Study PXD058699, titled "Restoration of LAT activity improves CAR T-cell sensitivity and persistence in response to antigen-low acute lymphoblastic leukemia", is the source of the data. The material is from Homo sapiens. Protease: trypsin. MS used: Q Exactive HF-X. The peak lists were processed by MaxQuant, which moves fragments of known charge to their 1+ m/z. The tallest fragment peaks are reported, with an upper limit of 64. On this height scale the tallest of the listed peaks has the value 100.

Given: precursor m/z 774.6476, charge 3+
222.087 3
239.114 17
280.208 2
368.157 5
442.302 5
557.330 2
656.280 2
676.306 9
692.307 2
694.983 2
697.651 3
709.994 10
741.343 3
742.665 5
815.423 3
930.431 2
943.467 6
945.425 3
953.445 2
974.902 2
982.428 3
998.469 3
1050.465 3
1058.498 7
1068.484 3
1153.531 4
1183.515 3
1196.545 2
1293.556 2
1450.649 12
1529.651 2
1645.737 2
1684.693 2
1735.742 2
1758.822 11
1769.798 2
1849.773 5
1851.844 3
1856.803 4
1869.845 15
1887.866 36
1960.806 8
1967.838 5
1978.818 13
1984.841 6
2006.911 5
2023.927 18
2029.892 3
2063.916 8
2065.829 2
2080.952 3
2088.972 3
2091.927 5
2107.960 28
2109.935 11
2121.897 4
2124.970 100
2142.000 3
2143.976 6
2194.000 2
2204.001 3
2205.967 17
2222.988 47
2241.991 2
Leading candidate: THELR[Label:13C(6)]QGDDS[Phospho]S[Phospho]DEEDK[Label:2H(4)]ER[Label:13C(6)]
Chance of being right: 90%
Competing matches: nothing close
Elemental formula: C71[13C]12H130[2H]4N28O45P2; Precursor mass error: +1.0 ppm; Share of listed intensity explained: 10%; Bonds covered: 7 of 17; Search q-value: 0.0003; From protein: Syntaxin-4 (STX4, Q12846); Position in protein: 5-22; Protein's organism: Homo sapiens; Observed mass: 2320.921 Da
Labelled peaks: [(239.114, "b2"), (368.157, "b3"), (442.302, "y3"), (557.330, "y4"), (815.423, "y6"), (943.467, "b8"), (1058.498, "b9"), (1856.803, "y15-98"), (2065.829, "y16-18")]